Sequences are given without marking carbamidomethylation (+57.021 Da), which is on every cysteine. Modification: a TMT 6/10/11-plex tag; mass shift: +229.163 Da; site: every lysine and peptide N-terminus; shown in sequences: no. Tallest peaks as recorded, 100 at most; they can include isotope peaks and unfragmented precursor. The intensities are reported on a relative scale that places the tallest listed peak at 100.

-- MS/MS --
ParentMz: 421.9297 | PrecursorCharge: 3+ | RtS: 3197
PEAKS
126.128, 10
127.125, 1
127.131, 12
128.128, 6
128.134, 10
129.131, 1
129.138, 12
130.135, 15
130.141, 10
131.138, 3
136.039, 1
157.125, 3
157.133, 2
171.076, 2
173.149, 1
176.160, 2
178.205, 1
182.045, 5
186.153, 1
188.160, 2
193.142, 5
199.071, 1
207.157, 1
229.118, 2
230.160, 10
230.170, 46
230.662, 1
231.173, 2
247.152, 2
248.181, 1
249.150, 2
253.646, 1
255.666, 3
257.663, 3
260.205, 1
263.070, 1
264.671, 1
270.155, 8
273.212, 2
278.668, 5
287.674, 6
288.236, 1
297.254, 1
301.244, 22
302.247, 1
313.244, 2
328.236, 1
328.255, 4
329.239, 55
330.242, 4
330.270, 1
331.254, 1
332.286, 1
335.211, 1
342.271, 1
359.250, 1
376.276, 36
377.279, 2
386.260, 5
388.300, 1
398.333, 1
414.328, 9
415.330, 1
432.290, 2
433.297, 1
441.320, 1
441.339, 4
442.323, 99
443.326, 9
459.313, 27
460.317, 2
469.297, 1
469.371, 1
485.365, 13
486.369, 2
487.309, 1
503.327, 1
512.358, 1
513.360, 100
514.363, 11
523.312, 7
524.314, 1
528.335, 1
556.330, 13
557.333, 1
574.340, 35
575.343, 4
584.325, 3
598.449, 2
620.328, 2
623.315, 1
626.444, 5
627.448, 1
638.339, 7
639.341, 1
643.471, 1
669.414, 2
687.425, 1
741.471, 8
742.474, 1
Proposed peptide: VLAIDM(+15.99)K
P(correct): 99%
Formula: C51[13C]8H104N10[15N]2O15S | Calculated mass: 1262.7674 Da | Precursor mass error: -0.1 ppm | Explained intensity: 82% | Bond coverage: 6 of 6 | Species: Mus musculus | Measured neutral mass: 1262.767 Da | Order taken from the database: none
Interpreted peaks:
- 126.128: tag reporter
- 127.125: tag reporter
- 127.131: tag reporter
- 128.128: tag reporter
- 128.134: tag reporter
- 129.131: tag reporter
- 129.138: tag reporter
- 130.135: tag reporter
- 130.141: tag reporter
- 131.138: tag reporter
- 229.118: internal-ID
- 230.170: whole tag
- 231.173: whole tag M+1
- 253.646: y2-NH3 2+
- 263.070: internal-DM(+15.99)
- 301.244: a1
- 302.247: a1 M+1
- 329.239: b1
- 330.242: b1 M+1
- 359.250: y1-NH3
- 376.276: y1
- 377.279: y1 M+1
- 414.328: a2
- 415.330: a2 M+1
- 442.323: b2
- 443.326: b2 M+1
- 459.313: y2-CH4SO
- 460.317: y2-CH4SO M+1
- 485.365: a3
- 486.369: a3 M+1
- 513.360: b3
- 514.363: b3 M+1
- 523.312: y2
- 524.314: y2 M+1
- 574.340: y3-CH4SO
- 575.343: y3-CH4SO M+1
- 598.449: a4
- 620.328: y3-H2O
- 626.444: b4
- 627.448: b4 M+1
- 638.339: y3
- 639.341: y3 M+1
- 687.425: y4-CH4SO
- 741.471: b5
- 742.474: b5 M+1

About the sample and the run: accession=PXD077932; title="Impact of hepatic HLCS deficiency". This sample is of Mus musculus origin. Enzymatic digestion was performed using trypsin. Spectra were recorded on Orbitrap Fusion Lumos using HCD fragmentation.